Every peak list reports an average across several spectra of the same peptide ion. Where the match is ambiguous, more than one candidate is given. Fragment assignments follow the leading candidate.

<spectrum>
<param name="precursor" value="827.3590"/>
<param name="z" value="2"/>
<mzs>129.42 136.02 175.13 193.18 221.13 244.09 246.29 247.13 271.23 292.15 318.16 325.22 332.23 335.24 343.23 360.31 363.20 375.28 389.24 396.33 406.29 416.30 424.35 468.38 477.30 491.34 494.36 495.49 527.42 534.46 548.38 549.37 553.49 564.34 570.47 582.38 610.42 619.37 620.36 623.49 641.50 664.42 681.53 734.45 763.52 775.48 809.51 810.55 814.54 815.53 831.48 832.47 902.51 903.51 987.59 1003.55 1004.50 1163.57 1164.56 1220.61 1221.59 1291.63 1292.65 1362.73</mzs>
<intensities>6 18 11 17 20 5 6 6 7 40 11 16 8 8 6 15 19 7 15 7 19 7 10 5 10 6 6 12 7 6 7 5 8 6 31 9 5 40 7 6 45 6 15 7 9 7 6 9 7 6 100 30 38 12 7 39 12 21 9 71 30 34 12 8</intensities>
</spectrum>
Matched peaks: 175.13 (y1) | 246.29 (y2) | 406.29 (y3) | 477.30 (y4) | 548.38 (y5) | 619.37 (y6) | 831.48 (y8) | 902.51 (y9) | 1003.55 (y10) | 1163.57 (y11) | 582.38 (y11(2+)) | 1220.61 (y12) | 1291.63 (y13) | 1362.73 (y14) | 221.13 (b2) | 292.15 (b3) | 363.20 (b4) | 491.34 (b6) | 389.24 (y3-NH3) | 814.54 (y8-NH3) | 193.18 (a2) | 335.24 (a4) | 136.02 (immonium Y) | 620.36 (y6 M+1) | 832.47 (y8 M+1) | 903.51 (y9 M+1) | 1004.50 (y10 M+1) | 1164.56 (y11 M+1) | 1221.59 (y12 M+1) | 1292.65 (y13 M+1)
Match: GYAAAGC[Carbamidomethyl]TAPDAAAC[Carbamidomethyl]AR (almost certain, 99%)
Modified residues: carbamidomethylation on C7 and carbamidomethylation on C15
Residues whose order the peaks leave open: G1-Y2, P10-D11

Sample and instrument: In terms of species, the sample is from Zea mays. These are HCD spectra. MS2 resolution: low (0.5 m/z tolerance).